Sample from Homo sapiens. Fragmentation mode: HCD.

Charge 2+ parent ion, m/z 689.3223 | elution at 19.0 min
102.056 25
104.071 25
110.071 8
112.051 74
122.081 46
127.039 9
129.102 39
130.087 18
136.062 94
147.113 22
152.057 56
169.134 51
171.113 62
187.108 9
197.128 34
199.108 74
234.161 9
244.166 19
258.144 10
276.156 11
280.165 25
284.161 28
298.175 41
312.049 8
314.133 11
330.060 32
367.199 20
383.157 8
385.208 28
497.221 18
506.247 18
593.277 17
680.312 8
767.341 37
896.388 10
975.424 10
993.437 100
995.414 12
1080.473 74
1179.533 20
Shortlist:
- TPVSPESSSTEEK - very high, 99%
Modified residues: none
Formula: C56H92N14O26
Error: -0.5 ppm
From protein: Sequestosome-1 (SQSTM1, Q13501)
Measured neutral mass: 1376.630 Da
Residues the ladder does not order: T1-P2, T10-E11
Annotation: y1 at 147.113, y2 at 276.156, y4 at 506.247, y5 at 593.277, y6 at 680.312, y7 at 767.341, y8 at 896.388, y9 at 993.437, y9++ at 497.221, y10 at 1080.473, y11 at 1179.533, b2 at 199.108, b3 at 298.175, b4 at 385.208, y1-H2O at 129.102, y1-NH3 at 130.087, y2-H2O at 258.144, y9-H2O at 975.424, b3-H2O at 280.165, b4-H2O at 367.199, a2 at 171.113, internal-PV-CO at 169.134, internal-VS at 187.108, internal-PV at 197.128, internal-PVS at 284.161, internal-SPE at 314.133, E immonium at 102.056